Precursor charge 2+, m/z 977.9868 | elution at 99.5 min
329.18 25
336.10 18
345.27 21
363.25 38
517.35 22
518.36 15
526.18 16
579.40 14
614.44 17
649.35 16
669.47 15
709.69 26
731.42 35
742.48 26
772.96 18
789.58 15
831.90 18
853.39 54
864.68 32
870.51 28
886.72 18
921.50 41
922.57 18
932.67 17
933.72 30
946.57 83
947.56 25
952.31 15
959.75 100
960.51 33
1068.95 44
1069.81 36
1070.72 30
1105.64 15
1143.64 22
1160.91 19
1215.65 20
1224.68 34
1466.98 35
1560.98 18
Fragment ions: 345.27 is y3, 669.47 is y12++, 731.42 is b7, 870.51 is b9-NH3, 921.50 is y8, 922.57 is y8 M+1, 1105.64 is b11, 1224.68 is y11, 1466.98 is y13
Plausible peptides:
1. FGAVNELGVFAM(ox)TEQGLR: probable
Monoisotopic mass: 1953.9618 Da
Cleavages seen: 6 of 17
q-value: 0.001
Residues whose order the peaks leave open: F1-N5, G8-F10, M12-Q15, G16-R18

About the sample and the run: Cleavage enzyme: trypsin. Fragmentation type: CID. Fragment masses are of low resolution, good to about 0.5 m/z.